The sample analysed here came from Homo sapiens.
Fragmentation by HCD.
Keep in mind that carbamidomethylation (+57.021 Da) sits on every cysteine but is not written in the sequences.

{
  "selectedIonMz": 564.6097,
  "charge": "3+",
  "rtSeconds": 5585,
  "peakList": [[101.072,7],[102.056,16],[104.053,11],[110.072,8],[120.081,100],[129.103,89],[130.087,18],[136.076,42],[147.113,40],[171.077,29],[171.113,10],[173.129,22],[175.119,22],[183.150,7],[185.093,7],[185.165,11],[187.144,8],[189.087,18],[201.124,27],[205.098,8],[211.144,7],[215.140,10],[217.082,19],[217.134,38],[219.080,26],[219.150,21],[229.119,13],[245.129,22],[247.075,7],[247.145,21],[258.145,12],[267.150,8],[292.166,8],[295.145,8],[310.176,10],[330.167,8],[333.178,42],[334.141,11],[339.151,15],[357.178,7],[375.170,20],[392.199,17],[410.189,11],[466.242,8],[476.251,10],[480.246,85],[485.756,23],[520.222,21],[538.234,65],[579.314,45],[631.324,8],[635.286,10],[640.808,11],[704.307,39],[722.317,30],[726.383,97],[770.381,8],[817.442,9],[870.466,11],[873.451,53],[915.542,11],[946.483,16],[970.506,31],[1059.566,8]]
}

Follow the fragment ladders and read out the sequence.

Precursor at m/z 564.6097 and 3+, hence neutral mass 1690.807 Da.

In the y series, reading runs from the C-terminus and begins at water plus a proton (19.018):
y1 147.113: +128.095 = K
y(n) 333.178: +186.065 = perhaps W, or A + D, or E + G (order unknown)
y(n) 480.246: +147.068 = F
y(n) 579.314: +99.068 = V
y(n) 726.383: +147.069 = F
y(n) 873.451: +147.068 = F
y(n) 970.506: +97.055 = P
Interval from the last y ion to the full peptide (MH+): 721.31 = a gap, left open

b series read N-terminus first; origin at a proton (1.007):
b2 247.075: +246.068 = perhaps D + M (order unknown)
b3 375.170: +128.095 = K
b4 538.234: +163.064 = Y
b5 635.286: +97.052 = P
b6 722.317: +87.031 = S

These steps get as far as [246.068 Da]KYPSPFFVF[186.065 Da]K, leaving the gaps open.

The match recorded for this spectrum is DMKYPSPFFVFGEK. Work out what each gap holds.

246.068: DM, 246.067 by calculation
186.065: GE, 186.064 by calculation
Peptide mass: 1690.807 Da (calculated).

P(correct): 0.99
Peak identities: y1+ = 147.113, y3+ = 333.178, y4+ = 480.246, y5+ = 579.314, y6+ = 726.383, y7+ = 873.451, y8+ = 970.506, y8++ = 485.756, b2+ = 247.075, b3+ = 375.170, b4+ = 538.234, b5+ = 635.286, b6+ = 722.317, b7++ = 410.189, y1-H2O+ = 129.103, y1-NH3+ = 130.087, y2-H2O+ = 258.145, b4-H2O+ = 520.222, b6-H2O+ = 704.307, a2+ = 219.080, int PS = 185.093, int FG = 205.098, int PF-CO = 217.134, int FV-CO = 219.150, int PF = 245.129, int FV = 247.145, int FF-CO = 267.150, int KY = 292.166, int FF = 295.145, int FGE = 334.141, int PFF = 392.199, int KYPS = 476.251, imm E = 102.056, imm M = 104.053, imm F = 120.081, imm Y = 136.076